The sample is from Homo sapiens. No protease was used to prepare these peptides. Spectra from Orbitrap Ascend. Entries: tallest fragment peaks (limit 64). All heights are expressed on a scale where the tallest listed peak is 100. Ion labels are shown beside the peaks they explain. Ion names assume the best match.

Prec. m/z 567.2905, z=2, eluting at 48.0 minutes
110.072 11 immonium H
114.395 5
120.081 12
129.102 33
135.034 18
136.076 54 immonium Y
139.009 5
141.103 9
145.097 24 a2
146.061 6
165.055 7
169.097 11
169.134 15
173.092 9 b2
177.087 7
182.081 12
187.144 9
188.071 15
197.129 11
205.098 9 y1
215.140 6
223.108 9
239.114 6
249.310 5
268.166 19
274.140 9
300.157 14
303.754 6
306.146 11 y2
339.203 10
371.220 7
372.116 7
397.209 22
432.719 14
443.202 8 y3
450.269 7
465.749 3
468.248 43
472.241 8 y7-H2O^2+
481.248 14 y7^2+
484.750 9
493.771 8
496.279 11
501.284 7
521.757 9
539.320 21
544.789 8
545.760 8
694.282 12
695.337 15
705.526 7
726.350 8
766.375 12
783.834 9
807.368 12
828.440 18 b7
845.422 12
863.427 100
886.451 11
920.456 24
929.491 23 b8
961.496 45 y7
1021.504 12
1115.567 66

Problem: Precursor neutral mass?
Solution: Evaluating 2 × (m/z − 1.00728) gives 1132.566 Da.

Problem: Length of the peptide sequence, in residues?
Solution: It contains 9 residues.

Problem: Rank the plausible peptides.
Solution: TAYNKLHTW (90%)